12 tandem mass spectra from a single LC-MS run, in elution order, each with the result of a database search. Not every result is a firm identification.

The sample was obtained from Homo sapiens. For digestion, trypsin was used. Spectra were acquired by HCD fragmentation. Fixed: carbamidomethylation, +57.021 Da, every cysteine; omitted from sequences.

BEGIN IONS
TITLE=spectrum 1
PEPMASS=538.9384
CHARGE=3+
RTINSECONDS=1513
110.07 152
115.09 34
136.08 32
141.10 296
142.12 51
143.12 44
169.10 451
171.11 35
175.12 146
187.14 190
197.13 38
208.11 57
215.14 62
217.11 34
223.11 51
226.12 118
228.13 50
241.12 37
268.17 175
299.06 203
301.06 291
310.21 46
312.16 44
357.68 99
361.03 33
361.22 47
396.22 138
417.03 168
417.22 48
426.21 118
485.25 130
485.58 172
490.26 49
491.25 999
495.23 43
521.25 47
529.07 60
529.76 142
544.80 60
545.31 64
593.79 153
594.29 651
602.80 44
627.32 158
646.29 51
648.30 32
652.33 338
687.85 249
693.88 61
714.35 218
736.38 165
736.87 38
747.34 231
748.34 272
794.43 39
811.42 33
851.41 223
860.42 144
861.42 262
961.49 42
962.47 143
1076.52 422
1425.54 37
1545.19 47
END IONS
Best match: (ac)-TPAVQPQHSHESVR - almost certain
Annotation:
ion	m/z
imm. H	110.07
y1	175.12
b2-H2O	223.11
b2	241.12
int PAV	268.17
b3	312.16
y6²⁺	357.68
y3	361.22
int PAVQ	396.22
y7²⁺	426.21
y13³⁺	491.25
y9-H2O²⁺	529.76
y10-H2O²⁺	593.79
y10-NH3²⁺	594.29
y10²⁺	602.80
y5	627.32
y11²⁺	652.33
y12²⁺	687.85
y6	714.35
y13²⁺	736.38
y7	851.41
y9	1076.52

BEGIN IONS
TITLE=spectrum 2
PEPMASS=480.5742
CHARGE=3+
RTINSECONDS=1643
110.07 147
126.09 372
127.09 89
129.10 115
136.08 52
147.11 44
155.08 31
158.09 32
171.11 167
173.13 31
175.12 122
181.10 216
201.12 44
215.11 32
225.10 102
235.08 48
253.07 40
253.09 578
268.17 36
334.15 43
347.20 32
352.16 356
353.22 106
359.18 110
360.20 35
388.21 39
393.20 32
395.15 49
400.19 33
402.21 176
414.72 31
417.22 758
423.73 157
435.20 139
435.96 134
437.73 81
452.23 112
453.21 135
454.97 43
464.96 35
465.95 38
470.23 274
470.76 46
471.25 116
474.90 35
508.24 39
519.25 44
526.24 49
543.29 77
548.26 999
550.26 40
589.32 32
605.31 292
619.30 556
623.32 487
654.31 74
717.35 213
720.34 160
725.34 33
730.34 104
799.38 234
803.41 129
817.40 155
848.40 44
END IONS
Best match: DHVTK(ac)PTAMGQGR - almost certain
Annotation:
ion	m/z
imm. H	110.07
imm. K(ac)-NH3	126.09
y1-NH3	158.09
int VT-CO	173.13
y1	175.12
int VT	201.12
y2-NH3	215.11
a2	225.10
b2-H2O	235.08
b2	253.09
int K(ac)P	268.17
b3-H2O	334.15
b3	352.16
y3	360.20
y4-NH3	400.19
b7-H2O²⁺	402.21
y4	417.22
b4-H2O	435.20
b8-H2O²⁺	437.73
b4	453.21
precursor-NH3³⁺	474.90
y5	548.26
b5-H2O	605.31
y6	619.30
b5	623.32
y7	720.34
y8-H2O	799.38
b7-H2O	803.41
y8	817.40

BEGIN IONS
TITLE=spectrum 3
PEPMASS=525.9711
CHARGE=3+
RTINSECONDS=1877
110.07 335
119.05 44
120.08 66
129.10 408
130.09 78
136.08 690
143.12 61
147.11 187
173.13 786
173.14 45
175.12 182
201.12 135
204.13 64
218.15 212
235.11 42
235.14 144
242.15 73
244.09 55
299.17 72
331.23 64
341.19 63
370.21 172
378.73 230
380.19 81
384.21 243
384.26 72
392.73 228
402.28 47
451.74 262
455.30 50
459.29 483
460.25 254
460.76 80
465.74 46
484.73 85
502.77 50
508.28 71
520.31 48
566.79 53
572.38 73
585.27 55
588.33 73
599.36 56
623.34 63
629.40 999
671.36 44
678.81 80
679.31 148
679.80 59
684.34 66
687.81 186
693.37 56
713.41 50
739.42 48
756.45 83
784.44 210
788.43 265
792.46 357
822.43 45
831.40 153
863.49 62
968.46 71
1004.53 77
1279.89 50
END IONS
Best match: LKRNSNAYGIGALAK - almost certain
Annotation:
ion	m/z
y1-H2O	129.10
y1-NH3	130.09
imm. Y	136.08
y1	147.11
y2-NH3	201.12
y2	218.15
int AY	235.11
int IGA	242.15
int GIGA	299.17
y3	331.23
b7-NH3²⁺	384.21
y4-H2O	384.26
b7²⁺	392.73
y4	402.28
y5	459.29
b8-NH3²⁺	465.74
b9²⁺	502.77
y6	572.38
b5	599.36
b12²⁺	623.34
y7	629.40
b6	713.41
a7	756.45
b7	784.44
y8	792.46
y9	863.49
b9	1004.53

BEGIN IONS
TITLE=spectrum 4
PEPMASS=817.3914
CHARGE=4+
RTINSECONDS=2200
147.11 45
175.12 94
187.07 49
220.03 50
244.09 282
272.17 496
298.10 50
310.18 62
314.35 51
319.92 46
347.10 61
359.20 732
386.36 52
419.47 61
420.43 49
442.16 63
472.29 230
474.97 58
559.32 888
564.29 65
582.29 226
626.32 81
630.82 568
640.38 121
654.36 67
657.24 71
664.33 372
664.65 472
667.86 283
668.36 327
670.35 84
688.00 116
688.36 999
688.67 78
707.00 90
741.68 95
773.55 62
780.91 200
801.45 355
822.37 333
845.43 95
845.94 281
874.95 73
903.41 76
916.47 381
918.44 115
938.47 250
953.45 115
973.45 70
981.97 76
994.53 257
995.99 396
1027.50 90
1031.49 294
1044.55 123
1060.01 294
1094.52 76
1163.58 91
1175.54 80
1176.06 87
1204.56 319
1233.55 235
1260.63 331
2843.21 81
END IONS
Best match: GPAEEEKRPLAPEEEEDAGCRDLESLSPR - highly likely
Annotation:
ion	m/z
y1	175.12
int DAG	244.09
y2	272.17
y3	359.20
y4	472.29
y5	559.32
y6-H2O	670.35
y6	688.36
y7	801.45
b24³⁺	903.41
y8	916.47
b22²⁺	1233.55

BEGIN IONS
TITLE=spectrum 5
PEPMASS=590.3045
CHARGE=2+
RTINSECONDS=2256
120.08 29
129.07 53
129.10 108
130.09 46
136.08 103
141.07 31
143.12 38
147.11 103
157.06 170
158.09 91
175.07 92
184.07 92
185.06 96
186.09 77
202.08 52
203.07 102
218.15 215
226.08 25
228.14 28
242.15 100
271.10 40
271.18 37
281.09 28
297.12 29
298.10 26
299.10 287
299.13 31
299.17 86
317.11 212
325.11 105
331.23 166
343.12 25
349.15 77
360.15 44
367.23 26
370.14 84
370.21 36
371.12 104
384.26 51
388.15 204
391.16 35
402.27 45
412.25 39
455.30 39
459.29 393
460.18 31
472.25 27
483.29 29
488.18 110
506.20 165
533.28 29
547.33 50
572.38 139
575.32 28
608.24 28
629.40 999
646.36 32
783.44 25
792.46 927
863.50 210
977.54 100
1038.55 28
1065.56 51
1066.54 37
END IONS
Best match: N(deam)SNAYGIGALAK - more likely than not; alternatively NSN(deam)AYGIGALAK - less likely
The peaks do not settle the modification site.
Annotation (best match):
ion	m/z
int GA	129.07
y1-H2O	129.10
y1-NH3	130.09
imm. Y	136.08
y1	147.11
int NA-CO	158.09
a2	175.07
int SN-H2O	184.07
b2-H2O	185.06
int NA	186.09
int SN	202.08
b2	203.07
y2	218.15
int GIG	228.14
int IGA	242.15
b3-H2O	299.10
int GIGA	299.17
b3	317.11
y3	331.23
int NAY	349.15
a4	360.15
b4-H2O	370.14
b4-NH3	371.12
y4-H2O	384.26
b4	388.15
y4	402.27
y5	459.29
y6	572.38
y7	629.40
y8	792.46
y9	863.50
y10	977.54

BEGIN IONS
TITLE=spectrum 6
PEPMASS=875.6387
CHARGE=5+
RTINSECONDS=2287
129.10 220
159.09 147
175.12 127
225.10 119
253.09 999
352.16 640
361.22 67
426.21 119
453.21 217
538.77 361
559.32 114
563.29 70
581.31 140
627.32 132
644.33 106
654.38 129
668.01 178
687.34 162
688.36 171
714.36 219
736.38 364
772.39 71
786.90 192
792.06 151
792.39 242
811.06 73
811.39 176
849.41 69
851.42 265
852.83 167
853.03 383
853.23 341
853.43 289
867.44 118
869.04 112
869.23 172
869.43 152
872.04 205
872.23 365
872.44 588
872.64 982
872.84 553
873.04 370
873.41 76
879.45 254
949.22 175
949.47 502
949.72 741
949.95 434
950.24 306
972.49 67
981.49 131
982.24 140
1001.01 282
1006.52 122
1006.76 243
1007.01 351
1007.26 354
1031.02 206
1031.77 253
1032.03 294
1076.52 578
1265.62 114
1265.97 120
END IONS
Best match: DHVTKPTAMGQGRVAHMIEWQGWGKTPAVQPQHSHESVR - highly likely
Annotation:
ion	m/z
imm. W	159.09
y1	175.12
a2	225.10
b2	253.09
b3	352.16
y3	361.22
y7²⁺	426.21
b4	453.21
y9²⁺	538.77
b5-H2O	563.29
b5	581.31
y5	627.32
b18³⁺	644.33
b19³⁺	687.34
y6	714.36
y13²⁺	736.38
y20³⁺	772.39
y14²⁺	786.90
b21³⁺	792.06
b21³⁺ M+1	792.39
b22³⁺	811.06
b22³⁺ M+1	811.39
y7	851.42
precursor-H2O⁵⁺	872.04
precursor-NH3⁵⁺	872.23
precursor-NH3⁵⁺ M+1	872.44
precursor-NH3⁵⁺ M+2	872.64
precursor-NH3⁵⁺ M+3	872.84
y16²⁺	879.45
y17²⁺	972.49
b9	981.49
y18²⁺	1001.01
y9	1076.52

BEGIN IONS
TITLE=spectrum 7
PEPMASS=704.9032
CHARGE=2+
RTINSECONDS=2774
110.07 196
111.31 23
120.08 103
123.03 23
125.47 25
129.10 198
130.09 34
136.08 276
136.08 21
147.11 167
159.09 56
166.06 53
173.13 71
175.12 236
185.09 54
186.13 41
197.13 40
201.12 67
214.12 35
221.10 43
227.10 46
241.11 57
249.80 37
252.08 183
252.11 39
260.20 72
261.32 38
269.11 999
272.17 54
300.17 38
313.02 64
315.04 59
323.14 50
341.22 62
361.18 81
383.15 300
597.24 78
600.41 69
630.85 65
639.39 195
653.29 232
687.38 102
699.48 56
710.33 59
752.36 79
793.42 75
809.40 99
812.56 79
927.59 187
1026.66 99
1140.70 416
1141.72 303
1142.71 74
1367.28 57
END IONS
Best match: MHNVDIVLQVLK - almost certain
Annotation:
ion	m/z
imm. H	110.07
y1-H2O	129.10
y1-NH3	130.09
y1	147.11
int NV-CO	186.13
int NV	214.12
a2	241.11
y2	260.20
b2	269.11
b3	383.15
b5	597.24
y5	600.41
y11²⁺	639.39
y6	699.48
b6	710.33
b7	809.40
y7	812.56
y8	927.59
y9	1026.66
y10	1140.70

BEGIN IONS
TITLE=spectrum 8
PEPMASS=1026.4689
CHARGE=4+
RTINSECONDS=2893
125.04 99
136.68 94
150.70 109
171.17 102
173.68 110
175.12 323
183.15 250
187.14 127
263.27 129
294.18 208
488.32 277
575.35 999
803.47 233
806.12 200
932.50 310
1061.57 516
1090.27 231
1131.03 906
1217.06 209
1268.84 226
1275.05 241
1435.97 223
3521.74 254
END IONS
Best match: LTPLPEDNSMNVDQDGDPSDRMEVQEQEEDISSLIR picked at isotope +1 - about even
Annotation:
ion	m/z
y1	175.12
a2	187.14
b3-H2O	294.18
y4	488.32
y5	575.35
y7	803.47
y8	932.50
y19²⁺	1131.03
y21²⁺	1217.06

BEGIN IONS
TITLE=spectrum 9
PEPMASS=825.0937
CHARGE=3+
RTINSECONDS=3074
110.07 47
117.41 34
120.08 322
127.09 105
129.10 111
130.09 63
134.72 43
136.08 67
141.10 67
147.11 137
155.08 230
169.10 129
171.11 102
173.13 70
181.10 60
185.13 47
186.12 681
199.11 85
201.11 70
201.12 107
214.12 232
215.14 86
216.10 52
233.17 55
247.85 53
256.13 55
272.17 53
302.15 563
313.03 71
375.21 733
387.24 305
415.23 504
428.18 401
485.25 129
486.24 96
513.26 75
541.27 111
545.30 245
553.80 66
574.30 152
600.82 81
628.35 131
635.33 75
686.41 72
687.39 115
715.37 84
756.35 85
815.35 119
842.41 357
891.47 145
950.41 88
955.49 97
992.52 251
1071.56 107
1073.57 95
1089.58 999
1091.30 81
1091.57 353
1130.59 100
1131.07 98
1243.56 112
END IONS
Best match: NVPGFLPTNDLSQPTGFLAQPMK picked at isotope +1 - highly likely
Annotation:
ion	m/z
imm. F	120.08
int PG-CO	127.09
y1-H2O	129.10
y1-NH3	130.09
y1	147.11
int PG	155.08
int PT-CO	171.11
int LS-CO	173.13
int PT-H2O	181.10
int LA	185.13
a2	186.12
int PT	199.11
int LS	201.12
b2	214.12
int TN	216.10
int PTG	256.13
int PGF	302.15
y3	375.21
int PGFL	415.23
int PTND	428.18
y4-H2O	485.25
y4-NH3	486.24
int PTNDL	541.27
y10²⁺	545.30
y5	574.30
b6	628.35
y6	687.39
y8	891.47
y9	992.52
y10-H2O	1071.56
y10	1089.58

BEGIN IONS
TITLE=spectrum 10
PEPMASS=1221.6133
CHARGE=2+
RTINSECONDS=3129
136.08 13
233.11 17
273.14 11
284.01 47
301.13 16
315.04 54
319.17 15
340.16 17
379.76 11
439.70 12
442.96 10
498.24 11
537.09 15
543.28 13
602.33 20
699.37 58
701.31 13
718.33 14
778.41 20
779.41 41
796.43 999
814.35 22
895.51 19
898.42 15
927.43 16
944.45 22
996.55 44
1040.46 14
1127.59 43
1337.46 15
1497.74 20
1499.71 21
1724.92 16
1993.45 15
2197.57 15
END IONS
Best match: NWSTDLNIQEIMTVPPPSVSGR picked at isotope +1 - highly likely
Annotation:
ion	m/z
a2	273.14
b2	301.13
y3	319.17
y6	602.33
y7	699.37
y8-H2O	778.41
y8-NH3	779.41
y8	796.43
b7-NH3	814.35
y9	895.51
b8-NH3	927.43
b8	944.45
y10	996.55
y11	1127.59
y16	1724.92

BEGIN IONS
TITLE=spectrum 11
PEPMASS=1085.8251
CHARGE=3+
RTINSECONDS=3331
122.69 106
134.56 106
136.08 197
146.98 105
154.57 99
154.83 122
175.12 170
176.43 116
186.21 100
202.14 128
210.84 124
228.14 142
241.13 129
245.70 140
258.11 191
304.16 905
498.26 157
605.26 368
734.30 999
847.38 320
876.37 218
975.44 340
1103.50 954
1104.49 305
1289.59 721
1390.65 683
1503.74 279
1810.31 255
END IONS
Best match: ESSNNEQDNSLLEQYLTSVQQLEDADER picked at isotope +1 - highly likely
Annotation:
ion	m/z
imm. Y	136.08
y1	175.12
int VQ	228.14
int EQ	258.11
y2	304.16
y5	605.26
y6	734.30
y7	847.38
y8	975.44
y9	1103.50
y11	1289.59
y12	1390.65
y13	1503.74

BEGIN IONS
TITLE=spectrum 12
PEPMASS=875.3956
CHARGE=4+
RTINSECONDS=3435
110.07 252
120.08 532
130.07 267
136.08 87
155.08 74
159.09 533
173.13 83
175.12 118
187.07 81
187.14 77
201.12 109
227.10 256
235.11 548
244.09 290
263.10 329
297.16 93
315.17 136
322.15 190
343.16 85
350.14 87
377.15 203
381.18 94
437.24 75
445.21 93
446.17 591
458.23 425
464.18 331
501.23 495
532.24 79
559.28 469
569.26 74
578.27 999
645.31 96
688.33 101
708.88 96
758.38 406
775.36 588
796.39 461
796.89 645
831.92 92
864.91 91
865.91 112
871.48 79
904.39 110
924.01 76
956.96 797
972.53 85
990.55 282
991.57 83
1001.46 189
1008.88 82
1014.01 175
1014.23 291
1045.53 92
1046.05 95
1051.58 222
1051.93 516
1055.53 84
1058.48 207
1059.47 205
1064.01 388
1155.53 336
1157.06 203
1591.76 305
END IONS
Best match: DFNSIFSDMGAWTLPSHPPELPGPESETPGER picked at isotope +1 - highly likely
Annotation:
ion	m/z
imm. H	110.07
imm. F	120.08
int PG	155.08
imm. W	159.09
int SI-CO	173.13
y1	175.12
int GE	187.07
int SI	201.12
int PE	227.10
a2	235.11
b2	263.10
int PSH	322.15
int FSD	350.14
b3	377.15
int PGPE	381.18
b4-H2O	446.17
y4	458.23
b4	464.18
y9²⁺	501.23
y5	559.28
y11-H2O²⁺	569.26
y11²⁺	578.27
y6	688.33
y7	775.36
y15²⁺	796.39
y15²⁺ M+1	796.89
y16²⁺	864.91
y8	904.39
y18²⁺	956.96
y9	1001.46
y10	1058.48
y20²⁺	1064.01
y11	1155.53
y21²⁺	1157.06
y15	1591.76